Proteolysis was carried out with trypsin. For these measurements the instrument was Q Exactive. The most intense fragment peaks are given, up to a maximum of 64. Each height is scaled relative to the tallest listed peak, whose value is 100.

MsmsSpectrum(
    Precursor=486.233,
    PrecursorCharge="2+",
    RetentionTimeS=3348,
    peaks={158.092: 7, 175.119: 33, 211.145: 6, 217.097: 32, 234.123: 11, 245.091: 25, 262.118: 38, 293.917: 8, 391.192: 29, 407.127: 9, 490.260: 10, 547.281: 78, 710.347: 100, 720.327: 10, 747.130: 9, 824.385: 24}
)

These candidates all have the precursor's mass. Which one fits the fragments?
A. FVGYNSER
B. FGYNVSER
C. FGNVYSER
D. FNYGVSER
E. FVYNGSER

D
The b and y ion matches total 3 for A, 4 for B, 3 for C, 7 for D and 3 for E.

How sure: 99%
Assignments: 175.119 y1 +R, 391.192 y3 +SE, 490.260 y4 +V, 547.281 y5 +G, 710.347 y6 +Y, 824.385 y7 +N, 262.118 b2 +FN, 158.092 y1-NH3, 245.091 b2-NH3, 234.123 a2